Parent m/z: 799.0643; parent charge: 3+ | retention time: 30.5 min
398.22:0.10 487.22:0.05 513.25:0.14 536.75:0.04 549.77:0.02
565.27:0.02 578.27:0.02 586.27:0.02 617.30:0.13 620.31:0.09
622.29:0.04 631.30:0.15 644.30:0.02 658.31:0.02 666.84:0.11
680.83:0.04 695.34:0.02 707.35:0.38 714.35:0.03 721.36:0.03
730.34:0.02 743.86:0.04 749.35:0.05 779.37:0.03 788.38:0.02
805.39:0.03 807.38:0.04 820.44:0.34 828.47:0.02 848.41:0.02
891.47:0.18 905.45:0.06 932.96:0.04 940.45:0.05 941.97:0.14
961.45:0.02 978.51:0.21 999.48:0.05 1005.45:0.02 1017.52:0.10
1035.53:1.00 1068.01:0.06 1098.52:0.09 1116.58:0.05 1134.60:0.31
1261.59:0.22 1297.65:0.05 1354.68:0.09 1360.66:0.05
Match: FLHDPSKDTGYVGSALSSNMIR 99%
Modified residues: none; Formula: C104H163N29O34S; Precursor error: +3.0 ppm; Matched intensity: 84%; Cleavages seen: 13 of 21; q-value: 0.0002; Neutral mass: 2394.171 Da
Fragment assignments: b_3 at 398.22; b_4 at 513.25; b_10++ at 549.77; y_5 at 620.31; b_11-H2O++ at 622.29; b_11++ at 631.30; b_12++ at 680.83; y_6 at 707.35; b_14-H2O++ at 743.86; b_15-H2O++ at 779.37; b_15++ at 788.38; y_7 at 820.44; y_8 at 891.47; y_18-H2O++ at 932.96; b_8 at 940.45; y_18++ at 941.97; y_9 at 978.51; y_19++ at 999.48; y_10-H2O at 1017.52; y_10 at 1035.53; y_20++ at 1068.01; b_10 at 1098.52; y_11-H2O at 1116.58; y_11 at 1134.60; b_11 at 1261.59; y_12 at 1297.65; y_13 at 1354.68; b_12 at 1360.66

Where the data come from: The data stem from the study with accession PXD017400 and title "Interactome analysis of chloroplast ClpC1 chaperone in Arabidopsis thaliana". Origin (species): Arabidopsis thaliana. The sample: material: rosette leaf, StrepTactin affinity eluate. Cleavage enzyme: trypsin. The spectra were recorded on Q Exactive.